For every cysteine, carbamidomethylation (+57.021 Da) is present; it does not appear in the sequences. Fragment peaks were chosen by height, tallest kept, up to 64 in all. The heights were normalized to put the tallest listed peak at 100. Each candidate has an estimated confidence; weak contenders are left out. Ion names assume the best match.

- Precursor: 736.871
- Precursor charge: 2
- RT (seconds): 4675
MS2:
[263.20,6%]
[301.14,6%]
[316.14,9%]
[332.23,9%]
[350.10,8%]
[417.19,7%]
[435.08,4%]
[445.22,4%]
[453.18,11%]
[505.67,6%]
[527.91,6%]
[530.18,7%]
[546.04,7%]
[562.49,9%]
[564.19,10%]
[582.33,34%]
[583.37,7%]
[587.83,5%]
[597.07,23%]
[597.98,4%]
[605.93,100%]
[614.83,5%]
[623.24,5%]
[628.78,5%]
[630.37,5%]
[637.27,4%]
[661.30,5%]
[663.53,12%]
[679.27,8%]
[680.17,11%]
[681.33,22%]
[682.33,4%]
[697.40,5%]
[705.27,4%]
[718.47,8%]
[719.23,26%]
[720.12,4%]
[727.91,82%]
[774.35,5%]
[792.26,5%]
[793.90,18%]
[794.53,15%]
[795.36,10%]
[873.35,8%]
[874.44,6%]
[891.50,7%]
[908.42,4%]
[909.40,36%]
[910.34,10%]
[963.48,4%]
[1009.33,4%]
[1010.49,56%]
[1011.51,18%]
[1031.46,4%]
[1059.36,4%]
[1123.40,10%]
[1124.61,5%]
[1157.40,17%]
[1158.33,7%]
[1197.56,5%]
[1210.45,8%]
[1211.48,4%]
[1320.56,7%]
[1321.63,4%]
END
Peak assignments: 316.14 y2 +YK[Label:13C(6)] | 453.18 y3 +H | 582.33 y4 +E | 681.33 y5 +V | 794.53 y6 +L | 909.40 y7 +D | 1010.49 y8 +T | 505.67 y8++ | 1123.40 y9 +L | 562.49 y9++ | 1210.45 y10 +S | 605.93 y10++ | 663.53 y11++ +D | 350.10 b3 +FDS | 564.19 b5 +LT | 679.27 b6 +D | 792.26 b7 +L | 1157.40 b10 +VEH | 1320.56 b11 +Y | 445.22 b4-H2O | 661.30 b6-H2O | 774.35 b7-H2O | 873.35 b8-H2O | 727.91 p-H2O++ | 583.37 y4 isotope | 682.33 y5 isotope | 910.34 y7 isotope | 1011.51 y8 isotope | 1158.33 b10 isotope | 1211.48 y10 isotope | 1321.63 b11 isotope
Proposed peptide: FDSLTDLVEHYK[Label:13C(6)] [almost certain]
Modified residues: a heavy SILAC label on K12
Monoisotopic mass: 1471.7290 Da
Intensity explained: 70%
Backbone bonds with an ion: 11 of 11
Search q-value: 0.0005
Protein match: Tyrosine-protein phosphatase non-receptor type 11 (Ptpn11, P35235)
Residues: 187-198

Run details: Source organism: Mus musculus. Conditions of this sample: strain: TtT/GF; material: cultured cells; silac mix: vehicle (light) and TGFβ (heavy); fraction: fraction 4. Proteins were proteolysed with trypsin. Instrument = LTQ Orbitrap. Fragments were measured at unit resolution, so match them within 0.5 m/z.